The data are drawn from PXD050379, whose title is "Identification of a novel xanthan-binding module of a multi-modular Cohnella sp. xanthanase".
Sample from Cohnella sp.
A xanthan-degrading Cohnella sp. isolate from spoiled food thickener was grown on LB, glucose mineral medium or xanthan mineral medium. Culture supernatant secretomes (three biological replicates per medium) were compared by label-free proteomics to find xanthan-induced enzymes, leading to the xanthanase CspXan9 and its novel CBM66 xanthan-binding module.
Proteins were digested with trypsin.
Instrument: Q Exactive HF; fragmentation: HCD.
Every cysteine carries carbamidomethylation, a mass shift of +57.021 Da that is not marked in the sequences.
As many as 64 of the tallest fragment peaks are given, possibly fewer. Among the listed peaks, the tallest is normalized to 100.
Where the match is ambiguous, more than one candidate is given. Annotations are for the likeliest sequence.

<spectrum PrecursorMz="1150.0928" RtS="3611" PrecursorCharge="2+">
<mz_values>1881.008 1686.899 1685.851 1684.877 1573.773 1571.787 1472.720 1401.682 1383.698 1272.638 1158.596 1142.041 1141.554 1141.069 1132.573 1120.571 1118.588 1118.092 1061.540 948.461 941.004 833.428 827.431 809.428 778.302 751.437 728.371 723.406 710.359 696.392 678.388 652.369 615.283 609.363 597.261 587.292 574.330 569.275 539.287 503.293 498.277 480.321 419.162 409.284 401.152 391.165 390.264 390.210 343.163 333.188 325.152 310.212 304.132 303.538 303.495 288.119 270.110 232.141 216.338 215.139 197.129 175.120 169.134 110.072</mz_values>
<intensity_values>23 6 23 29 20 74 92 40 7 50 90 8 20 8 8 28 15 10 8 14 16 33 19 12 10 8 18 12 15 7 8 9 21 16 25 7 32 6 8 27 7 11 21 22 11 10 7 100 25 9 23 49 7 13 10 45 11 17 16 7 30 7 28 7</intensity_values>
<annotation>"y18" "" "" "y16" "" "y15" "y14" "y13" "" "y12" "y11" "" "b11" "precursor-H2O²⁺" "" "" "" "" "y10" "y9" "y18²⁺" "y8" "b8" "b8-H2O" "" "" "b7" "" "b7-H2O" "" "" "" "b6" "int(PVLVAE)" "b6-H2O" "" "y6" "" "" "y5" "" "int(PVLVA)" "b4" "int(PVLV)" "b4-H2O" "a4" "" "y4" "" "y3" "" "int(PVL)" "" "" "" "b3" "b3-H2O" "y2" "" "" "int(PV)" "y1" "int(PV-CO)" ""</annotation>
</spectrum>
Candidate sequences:
- ETGMPVLVAENPLDCVAIGTGR: 0.45
- ETGMPVIVAENPLDCVAIGTGR: 0.45
Observed mass: 2298.171 Da